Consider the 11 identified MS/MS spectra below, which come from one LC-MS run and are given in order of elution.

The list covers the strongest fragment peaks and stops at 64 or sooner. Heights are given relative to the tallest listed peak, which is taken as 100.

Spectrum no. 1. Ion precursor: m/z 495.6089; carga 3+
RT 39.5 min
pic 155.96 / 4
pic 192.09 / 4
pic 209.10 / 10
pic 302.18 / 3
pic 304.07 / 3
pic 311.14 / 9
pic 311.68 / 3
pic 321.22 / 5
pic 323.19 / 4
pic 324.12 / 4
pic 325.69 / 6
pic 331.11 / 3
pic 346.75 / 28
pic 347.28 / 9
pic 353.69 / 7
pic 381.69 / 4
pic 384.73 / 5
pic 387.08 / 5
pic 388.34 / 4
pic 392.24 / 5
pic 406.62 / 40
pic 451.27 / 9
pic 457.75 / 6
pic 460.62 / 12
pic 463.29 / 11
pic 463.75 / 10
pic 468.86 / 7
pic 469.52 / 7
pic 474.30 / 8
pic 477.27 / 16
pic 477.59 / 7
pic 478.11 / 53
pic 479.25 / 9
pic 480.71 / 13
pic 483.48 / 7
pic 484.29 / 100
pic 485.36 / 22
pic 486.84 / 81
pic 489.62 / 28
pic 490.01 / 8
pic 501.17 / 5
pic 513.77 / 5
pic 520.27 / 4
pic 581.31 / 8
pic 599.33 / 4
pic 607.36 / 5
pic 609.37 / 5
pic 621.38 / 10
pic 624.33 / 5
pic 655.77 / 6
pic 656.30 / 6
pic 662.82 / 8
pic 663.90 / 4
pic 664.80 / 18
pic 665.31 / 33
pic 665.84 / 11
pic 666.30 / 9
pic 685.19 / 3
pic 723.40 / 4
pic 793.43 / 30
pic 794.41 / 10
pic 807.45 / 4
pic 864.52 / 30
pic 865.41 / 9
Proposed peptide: (tmtpro)-SAGSADAHPVLR [almost certain]
Ions assigned: y5²⁺ = 311.14 | y6²⁺ = 346.75 | b1 = 392.24 | b2 = 463.29 | y9-H2O²⁺ = 474.30 | y9²⁺ = 483.48 | y4 = 484.29 | y4+i = 485.36 | p-H2O³⁺ = 489.62 | b3 = 520.27 | b10²⁺ = 599.33 | b4 = 607.36 | y5 = 621.38 | b6 = 793.43 | b6+i = 794.41 | y7 = 807.45 | b7 = 864.52 | b7+i = 865.41

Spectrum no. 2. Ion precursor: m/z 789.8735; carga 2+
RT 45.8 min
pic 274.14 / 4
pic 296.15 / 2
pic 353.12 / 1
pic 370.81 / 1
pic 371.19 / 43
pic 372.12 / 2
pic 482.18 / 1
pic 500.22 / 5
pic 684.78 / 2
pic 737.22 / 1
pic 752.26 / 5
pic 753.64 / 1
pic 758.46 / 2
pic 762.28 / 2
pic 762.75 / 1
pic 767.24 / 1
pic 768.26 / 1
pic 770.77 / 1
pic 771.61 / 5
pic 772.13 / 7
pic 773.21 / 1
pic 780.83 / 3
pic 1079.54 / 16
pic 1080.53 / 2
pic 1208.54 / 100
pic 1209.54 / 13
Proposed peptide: (tmtpro)-NSQC(cam)ADVEPPTG [highly likely]
Ions assigned: y3 = 274.14 | y4 = 371.19 | y4+i = 372.12 | y5 = 500.22 | p-H2O²⁺ = 780.83 | b7 = 1079.54 | b7+i = 1080.53 | b8 = 1208.54 | b8+i = 1209.54

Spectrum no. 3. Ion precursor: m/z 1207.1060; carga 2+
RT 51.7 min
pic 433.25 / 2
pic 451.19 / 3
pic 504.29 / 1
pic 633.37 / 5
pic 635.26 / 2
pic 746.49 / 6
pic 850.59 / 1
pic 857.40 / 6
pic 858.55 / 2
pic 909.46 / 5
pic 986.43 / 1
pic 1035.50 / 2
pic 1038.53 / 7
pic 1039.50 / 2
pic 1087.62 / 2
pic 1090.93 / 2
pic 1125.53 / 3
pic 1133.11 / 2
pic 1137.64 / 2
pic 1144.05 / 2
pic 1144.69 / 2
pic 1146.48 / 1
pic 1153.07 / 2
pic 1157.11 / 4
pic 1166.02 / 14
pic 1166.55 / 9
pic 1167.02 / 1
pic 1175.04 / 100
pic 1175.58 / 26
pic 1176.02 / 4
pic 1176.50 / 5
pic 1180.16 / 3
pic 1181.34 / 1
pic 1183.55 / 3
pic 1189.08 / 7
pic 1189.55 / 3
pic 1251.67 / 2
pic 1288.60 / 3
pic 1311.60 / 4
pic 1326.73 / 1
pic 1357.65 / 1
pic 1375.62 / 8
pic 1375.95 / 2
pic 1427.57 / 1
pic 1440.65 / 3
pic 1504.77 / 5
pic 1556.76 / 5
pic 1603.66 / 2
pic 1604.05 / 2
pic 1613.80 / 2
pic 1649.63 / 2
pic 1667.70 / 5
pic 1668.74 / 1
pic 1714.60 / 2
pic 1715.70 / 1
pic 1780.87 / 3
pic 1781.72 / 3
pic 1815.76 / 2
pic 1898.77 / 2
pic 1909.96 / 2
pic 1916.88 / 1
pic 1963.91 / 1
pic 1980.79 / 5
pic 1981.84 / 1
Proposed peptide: (tmtpro)-QAELYESSGGTEGTTM(ox)K(tmtpro) [almost certain]
Ions assigned: y1 = 451.19 | b2 = 504.29 | b3 = 633.37 | b4 = 746.49 | y5 = 857.40 | y5+i = 858.55 | b5 = 909.46 | y6 = 986.43 | b6 = 1038.53 | b6+i = 1039.50 | b7 = 1125.53 | y8 = 1144.69 | y9-H2O = 1183.55 | y10 = 1288.60 | y11-H2O = 1357.65 | y11 = 1375.62 | y12 = 1504.77 | b12 = 1556.76 | b13 = 1613.80 | y13 = 1667.70 | y13+i = 1668.74 | y14 = 1780.87 | y14+i = 1781.72 | y15 = 1909.96 | y16 = 1980.79 | y16+i = 1981.84

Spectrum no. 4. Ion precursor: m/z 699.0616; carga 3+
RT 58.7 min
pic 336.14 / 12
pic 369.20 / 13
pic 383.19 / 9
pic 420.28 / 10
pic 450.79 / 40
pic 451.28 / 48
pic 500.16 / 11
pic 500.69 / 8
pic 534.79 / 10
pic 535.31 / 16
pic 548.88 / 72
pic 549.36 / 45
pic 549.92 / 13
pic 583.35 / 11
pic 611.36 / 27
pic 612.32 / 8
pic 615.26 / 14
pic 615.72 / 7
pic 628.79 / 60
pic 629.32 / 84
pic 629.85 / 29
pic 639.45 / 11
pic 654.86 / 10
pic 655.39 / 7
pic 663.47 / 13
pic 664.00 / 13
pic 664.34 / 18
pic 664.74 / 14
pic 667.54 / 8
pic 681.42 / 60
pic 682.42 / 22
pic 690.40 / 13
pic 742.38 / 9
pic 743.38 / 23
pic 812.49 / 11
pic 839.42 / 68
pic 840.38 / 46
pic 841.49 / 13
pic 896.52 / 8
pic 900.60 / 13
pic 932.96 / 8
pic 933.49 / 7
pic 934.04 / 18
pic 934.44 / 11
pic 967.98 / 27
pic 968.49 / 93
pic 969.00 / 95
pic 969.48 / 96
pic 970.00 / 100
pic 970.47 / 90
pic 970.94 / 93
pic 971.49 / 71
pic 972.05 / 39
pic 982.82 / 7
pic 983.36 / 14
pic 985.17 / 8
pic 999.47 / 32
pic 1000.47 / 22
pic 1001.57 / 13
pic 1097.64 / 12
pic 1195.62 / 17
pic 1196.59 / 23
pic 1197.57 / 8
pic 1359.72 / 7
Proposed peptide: (tmtpro)-K(tmtpro)YPVC(cam)PMC(cam)K(tmtpro) [almost certain]
Ions assigned: b1²⁺ = 369.20 | y4²⁺ = 420.28 | b2²⁺ = 450.79 | y1 = 451.28 | y5²⁺ = 500.16 | b4²⁺ = 548.88 | y2 = 611.36 | y2+i = 612.32 | b5²⁺ = 629.32 | y3 = 742.38 | b7²⁺ = 743.38 | y4 = 839.42 | y4+i = 840.38 | b2 = 900.60 | a3 = 969.48 | y5 = 999.47 | y5+i = 1000.47 | y7 = 1195.62

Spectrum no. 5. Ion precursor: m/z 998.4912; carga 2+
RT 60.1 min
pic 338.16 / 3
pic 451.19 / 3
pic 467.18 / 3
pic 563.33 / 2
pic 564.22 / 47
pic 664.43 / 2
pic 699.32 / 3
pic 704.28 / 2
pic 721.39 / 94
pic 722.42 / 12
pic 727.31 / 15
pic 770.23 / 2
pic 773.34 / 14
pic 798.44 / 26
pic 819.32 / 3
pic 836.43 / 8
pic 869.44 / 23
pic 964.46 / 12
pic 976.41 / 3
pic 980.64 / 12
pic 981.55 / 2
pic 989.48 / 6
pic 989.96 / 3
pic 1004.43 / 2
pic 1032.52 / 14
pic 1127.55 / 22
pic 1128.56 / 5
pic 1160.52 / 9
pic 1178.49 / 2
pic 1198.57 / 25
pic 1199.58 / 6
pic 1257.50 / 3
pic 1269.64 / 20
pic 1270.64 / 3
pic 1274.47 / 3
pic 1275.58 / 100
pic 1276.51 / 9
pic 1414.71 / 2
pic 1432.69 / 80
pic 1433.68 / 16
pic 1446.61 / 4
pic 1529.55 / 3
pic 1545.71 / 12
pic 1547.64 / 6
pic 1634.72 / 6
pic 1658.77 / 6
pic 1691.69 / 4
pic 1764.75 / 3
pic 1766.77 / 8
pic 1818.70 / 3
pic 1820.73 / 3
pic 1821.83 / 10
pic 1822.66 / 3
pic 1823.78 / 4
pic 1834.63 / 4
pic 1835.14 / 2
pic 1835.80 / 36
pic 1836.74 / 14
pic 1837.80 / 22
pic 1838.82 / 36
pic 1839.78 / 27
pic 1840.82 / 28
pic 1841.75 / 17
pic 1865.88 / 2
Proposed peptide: (tmtpro)-GSDYAAYQDGNVIYR [almost certain]
Ions assigned: y2 = 338.16 | y3 = 451.19 | b3 = 564.22 | y5 = 664.43 | a4 = 699.32 | y6-NH3 = 704.28 | y6 = 721.39 | y6+i = 722.42 | b4 = 727.31 | b5 = 798.44 | y7-NH3 = 819.32 | y7 = 836.43 | b6 = 869.44 | y8 = 964.46 | p-H2O²⁺ = 989.48 | a7 = 1004.43 | b7 = 1032.52 | y9 = 1127.55 | y9+i = 1128.56 | b8 = 1160.52 | y10 = 1198.57 | y10+i = 1199.58 | b9-H2O = 1257.50 | y11 = 1269.64 | y11+i = 1270.64 | b9 = 1275.58 | b9+i = 1276.51 | y12-H2O = 1414.71 | y12 = 1432.69 | y12+i = 1433.68 | b11 = 1446.61 | b12 = 1545.71 | y13 = 1547.64 | y14 = 1634.72 | b13 = 1658.77 | b14 = 1821.83 | b14+i = 1822.66

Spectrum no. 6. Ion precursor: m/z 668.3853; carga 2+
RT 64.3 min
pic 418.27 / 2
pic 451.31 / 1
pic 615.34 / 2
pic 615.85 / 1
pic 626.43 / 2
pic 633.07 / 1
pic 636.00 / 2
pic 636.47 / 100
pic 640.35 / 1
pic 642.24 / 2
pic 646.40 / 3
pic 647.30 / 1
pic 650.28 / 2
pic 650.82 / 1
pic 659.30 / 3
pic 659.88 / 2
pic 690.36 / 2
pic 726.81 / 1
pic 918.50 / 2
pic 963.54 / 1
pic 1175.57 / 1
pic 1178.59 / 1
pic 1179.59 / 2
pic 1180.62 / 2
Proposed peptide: (tmtpro)-IVELGM(ox)PTR [highly likely]
Ions assigned: b3 = 646.40 | b3+i = 647.30 | p-H2O²⁺ = 659.30 | y8 = 918.50 | b6 = 963.54

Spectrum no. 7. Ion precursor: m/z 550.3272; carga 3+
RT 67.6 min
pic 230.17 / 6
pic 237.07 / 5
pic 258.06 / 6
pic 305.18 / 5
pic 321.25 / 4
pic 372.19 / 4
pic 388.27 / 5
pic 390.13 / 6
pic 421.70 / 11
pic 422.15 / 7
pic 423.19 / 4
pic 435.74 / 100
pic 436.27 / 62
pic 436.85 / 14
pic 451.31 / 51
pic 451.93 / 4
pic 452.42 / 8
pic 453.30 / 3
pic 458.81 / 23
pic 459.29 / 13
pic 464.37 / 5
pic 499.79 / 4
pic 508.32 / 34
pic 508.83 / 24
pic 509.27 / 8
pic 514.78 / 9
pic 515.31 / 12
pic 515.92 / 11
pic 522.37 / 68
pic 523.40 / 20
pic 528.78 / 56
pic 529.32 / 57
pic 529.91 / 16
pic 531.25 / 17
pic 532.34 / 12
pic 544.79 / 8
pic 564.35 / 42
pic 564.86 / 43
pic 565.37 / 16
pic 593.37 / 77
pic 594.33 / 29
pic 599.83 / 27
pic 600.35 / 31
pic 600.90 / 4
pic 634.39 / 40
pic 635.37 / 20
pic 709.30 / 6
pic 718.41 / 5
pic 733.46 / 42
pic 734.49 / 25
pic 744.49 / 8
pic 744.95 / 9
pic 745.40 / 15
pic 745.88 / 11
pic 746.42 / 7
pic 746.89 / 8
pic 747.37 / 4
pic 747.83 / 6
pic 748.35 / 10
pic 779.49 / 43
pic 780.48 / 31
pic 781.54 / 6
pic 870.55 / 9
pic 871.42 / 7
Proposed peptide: (tmtpro)-SLEVHWAAK(tmtpro) [almost certain]
Ions assigned: b5²⁺ = 435.74 | y1 = 451.31 | y5²⁺ = 458.81 | y6²⁺ = 508.32 | y2 = 522.37 | y2+i = 523.40 | b6²⁺ = 528.78 | b7²⁺ = 564.35 | y3 = 593.37 | y3+i = 594.33 | b8²⁺ = 599.83 | b3 = 634.39 | b3+i = 635.37 | b4 = 733.46 | b4+i = 734.49 | y4 = 779.49 | b5 = 870.55

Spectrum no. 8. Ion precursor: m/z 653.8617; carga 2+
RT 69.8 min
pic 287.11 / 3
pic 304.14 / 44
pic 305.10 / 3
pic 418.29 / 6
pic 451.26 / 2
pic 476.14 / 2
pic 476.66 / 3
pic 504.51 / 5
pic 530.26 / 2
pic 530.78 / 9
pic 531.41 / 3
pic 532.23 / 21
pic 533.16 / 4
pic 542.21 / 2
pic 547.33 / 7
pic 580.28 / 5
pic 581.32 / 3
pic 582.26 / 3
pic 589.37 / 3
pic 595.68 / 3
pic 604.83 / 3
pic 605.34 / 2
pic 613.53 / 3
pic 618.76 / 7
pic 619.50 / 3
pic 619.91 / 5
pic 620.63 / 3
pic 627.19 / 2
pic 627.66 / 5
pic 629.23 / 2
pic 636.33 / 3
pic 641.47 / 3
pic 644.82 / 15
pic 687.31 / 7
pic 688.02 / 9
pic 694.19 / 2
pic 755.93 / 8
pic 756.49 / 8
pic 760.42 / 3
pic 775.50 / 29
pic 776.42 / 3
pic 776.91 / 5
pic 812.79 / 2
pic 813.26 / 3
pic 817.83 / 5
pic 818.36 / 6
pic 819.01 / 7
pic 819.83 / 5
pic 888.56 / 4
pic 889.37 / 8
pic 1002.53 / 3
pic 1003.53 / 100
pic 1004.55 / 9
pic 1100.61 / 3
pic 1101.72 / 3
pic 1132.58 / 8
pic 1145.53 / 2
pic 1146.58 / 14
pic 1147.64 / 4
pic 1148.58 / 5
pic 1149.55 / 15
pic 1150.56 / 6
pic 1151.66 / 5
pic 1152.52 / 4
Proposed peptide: (tmtpro)-IEIDLDER [almost certain]
Ions assigned: y2-NH3 = 287.11 | y2 = 304.14 | b1 = 418.29 | y4 = 532.23 | y4+i = 533.16 | b2 = 547.33 | y5-H2O = 629.23 | p-H2O²⁺ = 644.82 | y6 = 760.42 | b4 = 775.50 | b4+i = 776.42 | b5 = 888.56 | y7 = 889.37 | b6 = 1003.53 | b6+i = 1004.55 | b7 = 1132.58

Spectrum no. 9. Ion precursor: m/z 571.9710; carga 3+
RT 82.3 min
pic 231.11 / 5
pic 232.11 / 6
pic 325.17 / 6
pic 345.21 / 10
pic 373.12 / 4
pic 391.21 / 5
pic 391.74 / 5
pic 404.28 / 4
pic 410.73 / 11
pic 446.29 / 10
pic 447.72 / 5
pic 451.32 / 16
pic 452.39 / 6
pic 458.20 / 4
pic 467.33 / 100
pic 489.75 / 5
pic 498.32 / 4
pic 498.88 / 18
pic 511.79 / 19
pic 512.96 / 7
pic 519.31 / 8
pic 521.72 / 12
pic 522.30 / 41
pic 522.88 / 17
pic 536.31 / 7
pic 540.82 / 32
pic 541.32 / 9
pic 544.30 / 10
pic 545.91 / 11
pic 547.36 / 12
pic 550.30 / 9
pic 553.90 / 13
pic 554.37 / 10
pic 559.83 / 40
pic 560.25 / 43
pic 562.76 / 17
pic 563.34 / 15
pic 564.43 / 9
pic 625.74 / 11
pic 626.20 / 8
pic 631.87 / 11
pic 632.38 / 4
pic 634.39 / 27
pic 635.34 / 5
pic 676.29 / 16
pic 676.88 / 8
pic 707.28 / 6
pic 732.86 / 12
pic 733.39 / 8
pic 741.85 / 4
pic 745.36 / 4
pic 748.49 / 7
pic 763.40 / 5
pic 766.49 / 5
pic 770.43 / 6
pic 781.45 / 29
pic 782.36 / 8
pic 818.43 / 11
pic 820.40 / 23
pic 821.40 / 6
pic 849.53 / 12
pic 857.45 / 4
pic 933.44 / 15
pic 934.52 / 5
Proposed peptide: (tmtpro)-DGDDLLFSTTIGR [highly likely]
Ions assigned: y2 = 232.11 | y3 = 345.21 | y7²⁺ = 391.21 | y4 = 446.29 | y8²⁺ = 447.72 | b6²⁺ = 467.33 | b7²⁺ = 540.82 | y5 = 547.36 | y6 = 634.39 | y6+i = 635.34 | b4 = 707.28 | b11-H2O²⁺ = 732.86 | y7-H2O = 763.40 | b12²⁺ = 770.43 | y7 = 781.45 | y7+i = 782.36 | b5 = 820.40 | b5+i = 821.40 | b6 = 933.44 | b6+i = 934.52

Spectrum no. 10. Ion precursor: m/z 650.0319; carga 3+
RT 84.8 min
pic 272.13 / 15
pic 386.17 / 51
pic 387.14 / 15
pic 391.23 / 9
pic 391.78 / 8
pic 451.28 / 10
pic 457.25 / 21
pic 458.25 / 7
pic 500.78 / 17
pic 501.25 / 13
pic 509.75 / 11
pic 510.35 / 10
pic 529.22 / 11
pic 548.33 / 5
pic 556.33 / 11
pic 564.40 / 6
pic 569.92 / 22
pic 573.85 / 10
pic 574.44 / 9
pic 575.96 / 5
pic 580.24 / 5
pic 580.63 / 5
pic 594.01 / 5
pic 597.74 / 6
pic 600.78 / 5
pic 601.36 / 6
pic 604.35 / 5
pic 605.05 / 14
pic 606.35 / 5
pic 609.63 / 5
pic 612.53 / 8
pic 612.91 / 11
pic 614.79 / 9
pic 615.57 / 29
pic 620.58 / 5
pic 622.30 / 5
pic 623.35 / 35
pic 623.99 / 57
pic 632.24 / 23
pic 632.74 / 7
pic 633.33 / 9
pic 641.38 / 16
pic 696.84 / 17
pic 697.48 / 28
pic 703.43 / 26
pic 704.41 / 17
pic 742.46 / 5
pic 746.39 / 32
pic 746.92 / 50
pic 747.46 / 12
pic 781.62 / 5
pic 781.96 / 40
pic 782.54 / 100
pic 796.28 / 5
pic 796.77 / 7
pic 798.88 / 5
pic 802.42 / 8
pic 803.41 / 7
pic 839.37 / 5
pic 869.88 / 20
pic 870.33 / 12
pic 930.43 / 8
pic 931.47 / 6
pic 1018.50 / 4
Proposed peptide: (tmtpro)-ELAAETVQVFVANPR [highly likely]
Ions assigned: y2 = 272.13 | y3 = 386.17 | y3+i = 387.14 | y4 = 457.25 | y4+i = 458.25 | b7-H2O²⁺ = 500.78 | b7²⁺ = 509.75 | b2-H2O = 529.22 | y5 = 556.33 | b8²⁺ = 573.85 | b9²⁺ = 623.35 | b10²⁺ = 696.84 | y6 = 703.43 | b11²⁺ = 746.39 | b12²⁺ = 781.96 | y7 = 802.42 | y8 = 930.43 | b7 = 1018.50

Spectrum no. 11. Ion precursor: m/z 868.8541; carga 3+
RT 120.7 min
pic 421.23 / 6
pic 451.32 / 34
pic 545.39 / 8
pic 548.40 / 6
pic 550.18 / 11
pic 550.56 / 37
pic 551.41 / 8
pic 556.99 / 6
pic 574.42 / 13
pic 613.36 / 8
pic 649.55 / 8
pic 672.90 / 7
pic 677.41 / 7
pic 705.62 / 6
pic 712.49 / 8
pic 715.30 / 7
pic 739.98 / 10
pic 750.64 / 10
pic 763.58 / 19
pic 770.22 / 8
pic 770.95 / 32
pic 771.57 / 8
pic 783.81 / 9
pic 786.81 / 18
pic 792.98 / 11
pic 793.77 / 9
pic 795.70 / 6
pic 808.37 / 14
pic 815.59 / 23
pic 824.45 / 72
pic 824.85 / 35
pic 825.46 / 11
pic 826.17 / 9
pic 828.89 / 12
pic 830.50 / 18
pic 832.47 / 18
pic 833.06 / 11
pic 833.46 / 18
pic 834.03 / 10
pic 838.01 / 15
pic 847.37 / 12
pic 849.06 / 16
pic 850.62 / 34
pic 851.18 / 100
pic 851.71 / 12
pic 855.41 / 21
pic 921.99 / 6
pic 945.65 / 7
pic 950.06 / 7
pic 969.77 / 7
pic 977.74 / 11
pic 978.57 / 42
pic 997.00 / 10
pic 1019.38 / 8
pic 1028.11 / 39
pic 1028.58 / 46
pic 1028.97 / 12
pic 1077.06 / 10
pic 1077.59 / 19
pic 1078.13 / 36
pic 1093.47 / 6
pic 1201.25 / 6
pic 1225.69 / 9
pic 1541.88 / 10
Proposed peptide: (tmtpro)-LGVPQVTLLSEVSVDGGVVK(tmtpro) [highly likely]
Ions assigned: y1 = 451.32 | y2 = 550.56 | y2+i = 551.41 | b8²⁺ = 556.99 | b3 = 574.42 | y3 = 649.55 | b11-H2O²⁺ = 712.49 | y5 = 763.58 | b12²⁺ = 770.95 | b16²⁺ = 950.06 | b17-H2O²⁺ = 969.77 | y7 = 977.74 | b17²⁺ = 978.57 | b18-H2O²⁺ = 1019.38 | b18²⁺ = 1028.58 | b19²⁺ = 1077.59 | b9 = 1225.69

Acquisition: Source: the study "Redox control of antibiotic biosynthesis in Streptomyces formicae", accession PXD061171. The sample was obtained from Streptomyces formicae. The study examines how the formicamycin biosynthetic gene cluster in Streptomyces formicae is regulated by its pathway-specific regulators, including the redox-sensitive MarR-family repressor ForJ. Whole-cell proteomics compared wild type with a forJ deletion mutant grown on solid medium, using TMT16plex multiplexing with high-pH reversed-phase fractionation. Conditions of this sample: material: whole-cell biomass; medium: SFM agar; time: 5 days growth. Protein digestion was performed with trypsin. Instrument and fragmentation method: Orbitrap Eclipse, CID. Fragment m/z values are accurate only to about 0.5.